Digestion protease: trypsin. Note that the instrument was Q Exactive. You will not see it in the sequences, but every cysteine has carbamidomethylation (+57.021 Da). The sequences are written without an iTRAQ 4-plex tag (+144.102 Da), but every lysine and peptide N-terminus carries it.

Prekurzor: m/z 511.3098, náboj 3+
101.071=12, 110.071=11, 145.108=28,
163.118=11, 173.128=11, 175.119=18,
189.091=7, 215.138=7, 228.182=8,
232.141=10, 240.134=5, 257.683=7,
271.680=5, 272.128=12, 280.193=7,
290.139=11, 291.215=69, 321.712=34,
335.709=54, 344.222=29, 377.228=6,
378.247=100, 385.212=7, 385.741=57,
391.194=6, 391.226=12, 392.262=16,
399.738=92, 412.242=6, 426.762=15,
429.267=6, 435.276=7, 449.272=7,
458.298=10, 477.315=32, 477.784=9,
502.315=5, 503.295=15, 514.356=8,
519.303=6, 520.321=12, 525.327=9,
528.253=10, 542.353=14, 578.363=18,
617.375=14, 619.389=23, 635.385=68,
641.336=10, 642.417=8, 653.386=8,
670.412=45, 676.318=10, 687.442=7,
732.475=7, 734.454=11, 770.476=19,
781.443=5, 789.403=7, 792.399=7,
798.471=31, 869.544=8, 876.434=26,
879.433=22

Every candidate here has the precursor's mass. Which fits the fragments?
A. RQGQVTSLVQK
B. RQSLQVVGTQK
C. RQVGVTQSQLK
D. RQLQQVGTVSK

D, sequence RQLQQVGTVSK. For the b and y ions, the match counts are 3 for A, 4 for B, 4 for C and 16 for D.

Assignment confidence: 0.99
Matched peaks: y1 +K = 291.215, y2 +S = 378.247, y3 +V = 477.315, y4 +T = 578.363, y5 +G = 635.385, y6 +V = 734.454, b2 +RQ = 429.267, b2++ = 215.138, b3 +L = 542.353, b3++ = 271.680, b4 +Q = 670.412, b4++ = 335.709, b5 +Q = 798.471, b5++ = 399.738, b6++ +V = 449.272, b7++ +G = 477.784, y5-H2O = 617.375, b2-NH3 = 412.242, b3-NH3 = 525.327, b4-NH3 = 653.386, b5-NH3 = 781.443, b5-NH3++ = 391.226, b8-H2O++ = 519.303, a3 = 514.356, a4 = 642.417, a5 = 770.476, immonium Q = 101.071, intact tag = 145.108